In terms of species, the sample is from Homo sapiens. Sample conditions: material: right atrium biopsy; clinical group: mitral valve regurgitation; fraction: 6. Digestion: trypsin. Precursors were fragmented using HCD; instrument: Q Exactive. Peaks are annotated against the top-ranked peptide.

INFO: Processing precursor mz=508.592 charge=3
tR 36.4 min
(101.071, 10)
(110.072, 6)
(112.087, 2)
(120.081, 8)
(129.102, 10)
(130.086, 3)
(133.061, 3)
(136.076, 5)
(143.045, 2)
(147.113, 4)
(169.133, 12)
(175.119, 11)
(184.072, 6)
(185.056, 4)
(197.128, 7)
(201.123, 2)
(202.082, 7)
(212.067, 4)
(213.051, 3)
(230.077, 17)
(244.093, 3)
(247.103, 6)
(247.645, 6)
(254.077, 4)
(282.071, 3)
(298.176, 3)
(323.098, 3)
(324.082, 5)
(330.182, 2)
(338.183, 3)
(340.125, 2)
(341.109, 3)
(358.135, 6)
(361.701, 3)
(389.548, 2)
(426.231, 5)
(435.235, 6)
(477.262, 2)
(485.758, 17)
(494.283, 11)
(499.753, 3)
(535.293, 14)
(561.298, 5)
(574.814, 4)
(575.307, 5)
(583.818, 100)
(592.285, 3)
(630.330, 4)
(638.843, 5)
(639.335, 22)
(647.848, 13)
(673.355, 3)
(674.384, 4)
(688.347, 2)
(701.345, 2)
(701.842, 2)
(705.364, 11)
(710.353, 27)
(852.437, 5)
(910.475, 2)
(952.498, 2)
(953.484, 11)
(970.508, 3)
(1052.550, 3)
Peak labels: 101.071 -> immonium Q, 112.087 -> immonium R-NH3, 120.081 -> immonium F, 136.076 -> immonium Y, 169.133 -> int(PV-CO), 175.119 -> y1+, 197.128 -> int(PV), 201.123 -> int(VT), 202.082 -> a2+, 212.067 -> b2-H2O+, 213.051 -> b2-NH3+, 230.077 -> b2+, 244.093 -> int(DQ), 247.645 -> y3++, 298.176 -> int(PVT), 338.183 -> y2+, 340.125 -> b3-H2O+, 341.109 -> b3-NH3+, 358.135 -> b3+, 361.701 -> y5++, 389.548 -> y9+++, 426.231 -> y6-H2O++, 435.235 -> y6++, 477.262 -> y3-NH3+, 485.758 -> y7++, 494.283 -> y3+, 535.293 -> y8++, 574.814 -> y9-H2O++, 575.307 -> y9-NH3++, 583.818 -> y9++, 592.285 -> y4-NH3+, 638.843 -> y10-H2O++, 639.335 -> y10-NH3++, 647.848 -> y10++, 673.355 -> int(PVTFLD), 705.364 -> y11++, 852.437 -> y6-NH3+, 952.498 -> y7-H2O+, 953.484 -> y7-NH3+, 970.508 -> y7+, 1052.550 -> y8-NH3+
Putative peptide: NDQPVTFLDRYR (0.99)
Modifications: none
Monoisotopic mass: 1522.7528 Da
Bonds covered: 10 of 11
Source protein: Myomesin-3 (MYOM3, Q5VTT5)
Position in protein: 1371-1382
Observed mass: 1522.754 Da